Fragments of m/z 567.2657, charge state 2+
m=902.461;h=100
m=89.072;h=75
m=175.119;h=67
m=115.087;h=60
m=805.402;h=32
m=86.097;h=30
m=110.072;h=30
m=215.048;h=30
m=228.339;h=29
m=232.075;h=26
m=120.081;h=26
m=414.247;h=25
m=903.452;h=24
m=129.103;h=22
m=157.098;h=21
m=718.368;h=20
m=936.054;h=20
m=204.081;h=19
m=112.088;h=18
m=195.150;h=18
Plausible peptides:
  AC[+57.0215]PSVETVDR [90%]
Formula: C45H76N14O18S | Theoretical neutral mass: 1132.5183 Da | Precursor error: -1.3 ppm | Matched intensity: 41% | Bond coverage: 4 of 9 | Observed mass: 1132.517 Da
Explained peaks:
m/z 175.119: y1
m/z 718.368: y6
m/z 805.402: y7
m/z 902.461: y8
m/z 232.075: b2
m/z 204.081: a2
m/z 112.088: Imm-R-NH3

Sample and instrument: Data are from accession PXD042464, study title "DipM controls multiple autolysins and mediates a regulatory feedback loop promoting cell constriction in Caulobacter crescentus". Organism of origin: Caulobacter vibrioides. The sample: strain: NA1000 derivative; material: cells; extract: anti-FLAG co-immunoprecipitation after formaldehyde crosslinking. Protease: trypsin. Peptides were fragmented with HCD and the spectra were recorded on Q Exactive Plus.